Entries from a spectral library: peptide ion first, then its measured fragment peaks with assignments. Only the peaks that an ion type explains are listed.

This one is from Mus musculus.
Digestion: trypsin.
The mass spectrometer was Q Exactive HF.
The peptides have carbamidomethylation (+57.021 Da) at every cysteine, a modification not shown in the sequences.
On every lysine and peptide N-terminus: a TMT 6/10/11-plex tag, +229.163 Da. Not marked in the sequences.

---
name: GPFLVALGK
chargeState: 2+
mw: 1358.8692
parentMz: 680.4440
mass_to_charge: [120.0811,217.1336,230.1703,245.1287,259.1968,287.1915,358.2125,376.2759,433.2971,503.3177,531.3120,546.3808,616.4026,617.4194,644.3976,715.4719,716.4871,743.4650,814.5027]
RelativeIntensity: [22,8,100,11,10,17,7,45,26,19,18,13,18,19,38,3,10,23,14]
ion: ["F immonium","internal-PF-CO","tag ion","internal-PF","a1","b1","internal-PFL","y1","y2","a3","b3","y3","a4","y4","b4","a5","y5","b5","b6"]
ID confidence: 0.99

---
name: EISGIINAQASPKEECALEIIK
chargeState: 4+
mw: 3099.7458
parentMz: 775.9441
mass_to_charge: [133.0431,158.0926,186.0874,200.1029,215.1388,228.1343,230.1702,243.1338,299.1708,359.2128,376.2756,455.3173,472.2965,489.3599,559.3282,584.3610,598.3399,602.4442,616.3503,701.4395,729.4343,731.4875,842.5176,844.5668,894.5202,944.4730,956.5606,973.5560,1027.5963]
RelativeIntensity: [3,3,10,7,7,15,71,8,6,16,84,6,15,57,11,3,7,29,65,24,100,19,29,3,13,3,17,4,6]
ion: ["C(cam) immonium","internal-NA-CO","internal-NA","internal-AQ","internal-LE-CO","internal-IN","tag ion","internal-LE","internal-INA","b1","y1","internal-PK","b2","y2","b3","internal-PKE","b4-H2O","y3","b4","a5","b5","y4","b6","y5","y11^2","internal-PKEECA","b7","y13^2","b8"]
ID confidence: 0.99

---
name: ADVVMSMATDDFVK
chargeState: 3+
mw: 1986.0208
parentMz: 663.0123
mass_to_charge: [120.0811,173.0925,201.0695,217.0821,219.0801,230.1703,301.2077,332.1086,359.2490,376.2758,416.2347,475.3443,487.3077,515.3032,586.3748,614.3714,622.4130,737.4384,745.4125,814.4336,832.4450,852.4669,963.4886]
RelativeIntensity: [42,3,6,4,10,74,5,6,4,100,48,41,4,48,7,54,24,11,39,36,30,4,4]
ion: ["F immonium","internal-AT","internal-MS-H2O","internal-TD","internal-MS","tag ion","b1","internal-TDD","y1-NH3","y1","b2","y2","a3","b3","a4","b4","y3","y4","b5","b6-H2O","b6","y5","b7"]
ID confidence: 0.99